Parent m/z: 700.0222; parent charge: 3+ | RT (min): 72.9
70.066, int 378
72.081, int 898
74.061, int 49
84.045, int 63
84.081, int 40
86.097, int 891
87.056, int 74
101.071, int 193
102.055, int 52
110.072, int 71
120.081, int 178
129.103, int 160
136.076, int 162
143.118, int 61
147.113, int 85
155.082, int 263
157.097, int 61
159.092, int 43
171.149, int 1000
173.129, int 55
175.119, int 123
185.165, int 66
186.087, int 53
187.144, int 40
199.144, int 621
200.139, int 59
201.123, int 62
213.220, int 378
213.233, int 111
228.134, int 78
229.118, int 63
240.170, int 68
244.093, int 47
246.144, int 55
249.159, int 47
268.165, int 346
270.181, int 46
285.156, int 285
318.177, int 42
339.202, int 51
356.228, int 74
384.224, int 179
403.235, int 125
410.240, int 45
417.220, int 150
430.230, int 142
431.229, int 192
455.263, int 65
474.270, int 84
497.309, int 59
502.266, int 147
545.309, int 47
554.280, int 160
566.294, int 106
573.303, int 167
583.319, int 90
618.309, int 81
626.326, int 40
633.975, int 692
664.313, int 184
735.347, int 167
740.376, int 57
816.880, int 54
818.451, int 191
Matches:
1. VVPGLYAAGEAAC(+57.02)VSVHGANR | probable
Formula: C90H144N28O28S
Theoretical neutral mass: 2097.0426 Da
Intensity explained: 65%
Bonds covered: 8 of 20
Observed mass: 2097.045 Da
Peak labels: a2 = 171.149 | V immonium = 72.081 | L/I immonium = 86.097 | y19+++ = 633.975 | b2 = 199.144 | P immonium = 70.066 | int PGL = 268.165 | int PG = 155.082 | int PGLY = 431.229 | y13++ = 664.313 | int PGLYAA = 573.303 | y15++ = 735.347 | Y immonium = 136.076 | y5 = 554.280 | y4 = 417.220 | int PGLYA = 502.266 | y1 = 175.119 | N immonium = 87.056 | H immonium = 110.072 | E-H2O immonium = 84.045 | y7 = 740.376 | y16++ = 816.880 | int AN = 186.087 | E immonium = 102.055

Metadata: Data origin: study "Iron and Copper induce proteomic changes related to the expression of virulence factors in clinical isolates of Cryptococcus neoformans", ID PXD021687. Biological source: Cryptococcus neoformans VNI. Recorded for this sample: strain: clinical isolate 2807 (VNI); material: cytoplasmic protein extract of yeast cells; medium: minimal medium. Enzyme used for proteolysis: trypsin. Acquisition was done on Q Exactive HF.